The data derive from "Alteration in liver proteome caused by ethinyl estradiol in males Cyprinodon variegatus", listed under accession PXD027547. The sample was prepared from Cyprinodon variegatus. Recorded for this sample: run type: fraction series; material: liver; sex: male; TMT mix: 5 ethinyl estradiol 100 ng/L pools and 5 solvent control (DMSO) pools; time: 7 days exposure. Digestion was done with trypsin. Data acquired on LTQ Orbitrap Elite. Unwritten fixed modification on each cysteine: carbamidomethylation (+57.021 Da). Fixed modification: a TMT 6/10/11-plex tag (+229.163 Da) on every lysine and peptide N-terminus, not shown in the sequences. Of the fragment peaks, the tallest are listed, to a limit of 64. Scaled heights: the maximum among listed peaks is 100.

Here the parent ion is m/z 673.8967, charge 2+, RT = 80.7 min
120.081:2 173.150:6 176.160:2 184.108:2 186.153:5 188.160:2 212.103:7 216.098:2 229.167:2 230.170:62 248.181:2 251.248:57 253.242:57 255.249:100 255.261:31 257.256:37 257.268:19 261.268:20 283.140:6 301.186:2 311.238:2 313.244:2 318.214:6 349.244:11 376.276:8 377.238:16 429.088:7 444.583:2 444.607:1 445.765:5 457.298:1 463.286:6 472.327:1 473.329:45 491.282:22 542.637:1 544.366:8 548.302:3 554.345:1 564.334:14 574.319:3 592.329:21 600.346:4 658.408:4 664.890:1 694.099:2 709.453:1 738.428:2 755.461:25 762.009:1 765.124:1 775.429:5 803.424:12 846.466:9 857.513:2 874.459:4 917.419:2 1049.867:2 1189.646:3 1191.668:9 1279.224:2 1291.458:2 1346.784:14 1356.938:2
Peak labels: y1 +K = 376.28, y2 +P = 473.33, y3 +A = 544.37, y4 +N = 658.41, y5 +P = 755.46, b1 +F = 377.24, b2 +N = 491.28, b3 +T = 592.33, b5 +PN = 803.42, b6 +A = 874.46, y5-NH3 = 738.43, b3-H2O = 574.32, a1 = 349.24, a2 = 463.29, a3 = 564.33, a5 = 775.43, a6 = 846.47, precursor-H2O++ = 664.89, precursor = 1346.78, internal PNA = 283.14, immonium F = 120.08, cleaved tag = 230.17
Leading candidate: FNTPNAPK
Est. probability: 99%
Other contenders: none in contention
Mods: only the fixed ones | Calculated monoisotopic mass: 1345.7760 Da | Observed mass: 1345.779 Da